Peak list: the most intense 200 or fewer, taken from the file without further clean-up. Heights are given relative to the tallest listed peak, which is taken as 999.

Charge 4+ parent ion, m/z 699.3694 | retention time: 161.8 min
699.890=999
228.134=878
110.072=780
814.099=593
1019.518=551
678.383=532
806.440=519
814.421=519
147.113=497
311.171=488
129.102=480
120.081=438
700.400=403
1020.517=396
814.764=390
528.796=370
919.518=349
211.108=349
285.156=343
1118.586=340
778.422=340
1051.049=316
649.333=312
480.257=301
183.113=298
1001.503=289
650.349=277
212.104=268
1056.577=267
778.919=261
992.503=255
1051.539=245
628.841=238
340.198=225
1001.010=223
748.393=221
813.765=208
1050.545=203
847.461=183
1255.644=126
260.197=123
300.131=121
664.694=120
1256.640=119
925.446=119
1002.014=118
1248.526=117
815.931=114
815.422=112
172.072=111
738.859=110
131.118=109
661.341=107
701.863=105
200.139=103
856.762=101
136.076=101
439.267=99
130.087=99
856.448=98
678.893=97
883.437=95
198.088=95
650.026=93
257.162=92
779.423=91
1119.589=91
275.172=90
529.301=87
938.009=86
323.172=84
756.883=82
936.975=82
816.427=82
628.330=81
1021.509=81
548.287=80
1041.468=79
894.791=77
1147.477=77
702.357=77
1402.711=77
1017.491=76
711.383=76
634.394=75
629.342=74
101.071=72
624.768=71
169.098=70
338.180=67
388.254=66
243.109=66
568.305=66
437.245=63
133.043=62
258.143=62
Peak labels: b2 = 228.13 | immonium H = 110.07 | y21 3+ isotope = 814.10 | y9 = 1019.52 | y1 = 147.11 | y1-H2O = 129.10 | immonium F = 120.08 | y9 isotope = 1020.52 | b2-NH3 = 211.11 | b3 = 285.16 | y10 = 1118.59 | y18 2+ isotope = 1051.05 | y5 = 649.33 | y17 2+ isotope = 1001.50 | internal-PN = 212.10 | y17-NH3 2+ = 992.50 | internal-PNK = 340.20 | y17 2+ = 1001.01 | y6 = 748.39 | y21 3+ = 813.77 | y18 2+ = 1050.55 | y7 = 847.46 | y11 = 1255.64 | y11 isotope = 1256.64 | y17 2+ 2nd isotope = 1002.01 | internal-NG = 172.07 | y12 2+ = 701.86 | a2 = 200.14 | internal-PNKV = 439.27 | y1-NH3 = 130.09 | y23 3+ = 856.45 | a3 = 257.16 | y10 isotope = 1119.59 | y2 = 275.17 | y13-H2O 2+ = 756.88 | y11 2+ = 628.33 | y4 = 548.29 | y12 = 1402.71 | immonium Q = 101.07 | internal-AP = 169.10 | b4-H2O = 338.18 | y3 = 388.25 | internal-NGA = 243.11 | internal-PNKVE = 568.31 | immonium C(cam) = 133.04 | y2-NH3 = 258.14
Best hit: LNGAPNKVEEIVQFHVGDVVTC(+57.02)LQK
Probability correct: 0.99
Mods: carbamidomethylation on C22 | Intensity explained: 51% | Backbone bonds with an ion: 16 of 24 | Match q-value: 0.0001

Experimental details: Cleavage enzyme: trypsin. Run on Q Exactive.